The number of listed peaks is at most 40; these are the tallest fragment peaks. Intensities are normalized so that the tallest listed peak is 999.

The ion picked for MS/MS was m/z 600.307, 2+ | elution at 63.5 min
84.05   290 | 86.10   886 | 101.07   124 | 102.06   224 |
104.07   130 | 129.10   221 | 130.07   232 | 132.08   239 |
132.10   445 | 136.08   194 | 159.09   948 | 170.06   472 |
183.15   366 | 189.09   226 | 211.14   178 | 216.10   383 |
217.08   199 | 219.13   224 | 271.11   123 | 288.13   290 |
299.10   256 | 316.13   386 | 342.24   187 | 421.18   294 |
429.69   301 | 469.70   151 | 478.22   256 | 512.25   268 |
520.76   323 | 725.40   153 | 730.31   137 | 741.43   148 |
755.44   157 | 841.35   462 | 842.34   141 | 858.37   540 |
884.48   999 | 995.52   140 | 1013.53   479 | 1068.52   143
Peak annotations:
132.10	y1 +L
342.24	y3 +PI
755.44	y6 +ERQ
884.48	y7 +E
1013.53	y8 +E
316.13	b2 +WE
730.31	b5 +EER
858.37	b6 +Q
429.69	b6(2+)
478.22	b7(2+) +P
1068.52	b8 +I
995.52	y8-H2O
841.35	b6-NH3
421.18	b6-NH3(2+)
469.70	b7-NH3(2+)
288.13	a2
183.15	internal PI-CO
211.14	internal PI
84.05	imm E-H2O
86.10	imm L/I
101.07	imm Q
102.06	imm E
159.09	imm W
Hits:
1) WEEERQPIL, probability 99%
Calculated monoisotopic mass: 1198.5982 Da; Backbone bonds with an ion: 7 of 8; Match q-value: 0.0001; Order taken from the database: E4-R5

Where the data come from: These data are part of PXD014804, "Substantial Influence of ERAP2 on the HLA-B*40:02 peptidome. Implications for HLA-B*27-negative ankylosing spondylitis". Sample organism: Homo sapiens. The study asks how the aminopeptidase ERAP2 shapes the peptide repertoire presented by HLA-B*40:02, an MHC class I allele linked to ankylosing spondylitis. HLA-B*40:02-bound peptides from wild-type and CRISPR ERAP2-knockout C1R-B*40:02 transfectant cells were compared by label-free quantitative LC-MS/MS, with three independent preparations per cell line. Sample conditions: strain: HMy2.C1R transfected with HLA-B*40:02; material: B lymphoblastoid cells; extract: HLA class I-bound peptides (W6/32 immunoaffinity, acid elution). No protease was used to prepare these peptides. MS2 spectra: HCD, acquired on Q Exactive.